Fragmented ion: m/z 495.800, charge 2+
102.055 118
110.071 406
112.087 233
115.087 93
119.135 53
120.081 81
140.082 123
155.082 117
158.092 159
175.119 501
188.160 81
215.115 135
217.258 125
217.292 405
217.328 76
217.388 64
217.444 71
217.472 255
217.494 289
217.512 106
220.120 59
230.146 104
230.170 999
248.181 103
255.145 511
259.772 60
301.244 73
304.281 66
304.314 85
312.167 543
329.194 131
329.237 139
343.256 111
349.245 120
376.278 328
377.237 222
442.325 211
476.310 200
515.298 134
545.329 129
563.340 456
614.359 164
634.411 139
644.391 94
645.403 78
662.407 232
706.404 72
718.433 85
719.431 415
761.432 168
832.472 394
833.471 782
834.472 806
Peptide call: (tmt)-FVSVGPR
Est. probability: 0.99
PTMs: a TMT 6/10/11-plex tag on the N-terminus | Elemental formula: C43[13C]4H76N11[15N]O11 | Explained intensity: 47% | Bond coverage: 6 of 6 | Residues whose order the peaks leave open: none
Matched peaks: 112.09 Imm-R-17, 120.08 Imm-F, 158.09 y1-17, 175.12 y1, 230.17 intact tag, 255.15 y2-17, 312.17 y3-17, 329.19 y3, 349.25 a1, 377.24 b1, 476.31 b2, 515.30 y5, 545.33 b3-18, 563.34 b3, 614.36 y6, 634.41 a4, 644.39 b4-18, 662.41 b4, 719.43 b5

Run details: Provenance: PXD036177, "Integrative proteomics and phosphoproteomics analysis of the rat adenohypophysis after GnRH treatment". Taxon: Rattus norvegicus. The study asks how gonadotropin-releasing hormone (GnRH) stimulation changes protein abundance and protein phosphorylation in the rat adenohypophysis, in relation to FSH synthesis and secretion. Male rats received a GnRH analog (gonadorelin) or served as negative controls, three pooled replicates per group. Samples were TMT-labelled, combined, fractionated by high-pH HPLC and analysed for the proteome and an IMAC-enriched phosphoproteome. Experimental condition: material: adenohypophysis; multiplexed conditions: negative control and GnRH (gonadorelin) treated. The sample was digested using trypsin. Instrument: Q Exactive HF; fragmentation: HCD.